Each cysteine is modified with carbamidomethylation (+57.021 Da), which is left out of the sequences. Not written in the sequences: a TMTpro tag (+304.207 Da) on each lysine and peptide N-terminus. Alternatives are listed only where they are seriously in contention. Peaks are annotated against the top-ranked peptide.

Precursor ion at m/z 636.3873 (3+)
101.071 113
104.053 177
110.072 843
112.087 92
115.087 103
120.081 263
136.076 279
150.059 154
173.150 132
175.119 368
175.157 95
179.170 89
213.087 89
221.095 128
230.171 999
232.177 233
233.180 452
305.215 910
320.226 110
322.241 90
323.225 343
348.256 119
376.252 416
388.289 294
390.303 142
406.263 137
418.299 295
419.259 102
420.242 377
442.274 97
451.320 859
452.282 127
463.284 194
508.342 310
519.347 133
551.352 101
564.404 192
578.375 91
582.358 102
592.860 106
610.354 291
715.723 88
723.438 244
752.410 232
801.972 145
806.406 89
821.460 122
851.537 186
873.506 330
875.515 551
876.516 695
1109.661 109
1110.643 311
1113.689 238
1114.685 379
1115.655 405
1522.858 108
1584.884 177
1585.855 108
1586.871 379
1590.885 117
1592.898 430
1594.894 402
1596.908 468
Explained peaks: 451.32 = y1; 508.34 = y2; 752.41 = y4; 592.86 = y5^2; 376.25 = b1; 463.28 = b2; 610.35 = b3; 723.44 = b4; 578.38 = b5^2; 348.26 = a1; 582.36 = a3; 120.08 = immonium F; 305.22 = cleaved tag
Best match: ASFIKDEGK (99%)
Modified residues: only the fixed ones
Formula: C68[13C]21H146N14[15N]6O24
Share of listed intensity explained: 25%
Bonds covered: 7 of 8
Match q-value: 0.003
Species: Homo sapiens
Stretches of unproven order: D6-E7

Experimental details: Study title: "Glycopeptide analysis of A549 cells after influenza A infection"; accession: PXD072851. Recorded for this sample: organism: Homo sapiens; influenza A virus; strain: A549; material: cells; fraction: F13. Cleavage enzyme: trypsin. How were the ions fragmented? By HCD.